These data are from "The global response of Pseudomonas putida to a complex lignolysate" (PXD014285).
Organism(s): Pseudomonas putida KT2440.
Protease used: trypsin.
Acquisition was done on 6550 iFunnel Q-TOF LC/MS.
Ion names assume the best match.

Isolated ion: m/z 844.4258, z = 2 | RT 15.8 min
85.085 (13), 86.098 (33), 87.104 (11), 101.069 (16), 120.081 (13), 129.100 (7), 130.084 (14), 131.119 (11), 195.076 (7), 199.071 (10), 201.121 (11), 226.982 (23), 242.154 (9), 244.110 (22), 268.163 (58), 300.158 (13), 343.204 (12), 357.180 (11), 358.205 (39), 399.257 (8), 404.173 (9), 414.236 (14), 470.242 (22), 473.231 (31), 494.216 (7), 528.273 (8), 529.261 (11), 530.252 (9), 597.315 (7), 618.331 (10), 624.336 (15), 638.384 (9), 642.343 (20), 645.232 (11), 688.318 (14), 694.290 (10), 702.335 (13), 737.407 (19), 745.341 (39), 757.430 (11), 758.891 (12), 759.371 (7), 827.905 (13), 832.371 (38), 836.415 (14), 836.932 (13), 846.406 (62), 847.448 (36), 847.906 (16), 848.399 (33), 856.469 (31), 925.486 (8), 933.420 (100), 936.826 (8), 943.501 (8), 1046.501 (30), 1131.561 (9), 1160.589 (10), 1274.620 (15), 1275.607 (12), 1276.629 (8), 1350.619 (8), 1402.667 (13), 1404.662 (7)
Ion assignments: 101.069 imm(Q), 129.100 y1-H2O, 130.084 y1-NH3, 268.163 b3-H2O, 358.205 y3, 473.231 y4, 529.261 b5, 624.336 b6-H2O, 642.343 b6, 688.318 y6, 737.407 b7-H2O, 745.341 y7, 832.371 y8, 856.469 b8, 925.486 b9-H2O, 933.420 y9, 943.501 b9, 1046.501 y10, 1274.620 y12, 1402.667 y13
Best match: ATIQDLITSGSQDPNK (0.99)
Modified residues: none; Calculated monoisotopic mass: 1686.8424 Da; Error: -3.2 ppm; Cleavages seen: 10 of 15; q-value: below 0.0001; Protein: Dehydrogenase subunit (PP_1661, Q88MB3); Location: 86-101; Organism: Pseudomonas putida; Neutral mass: 1686.837 Da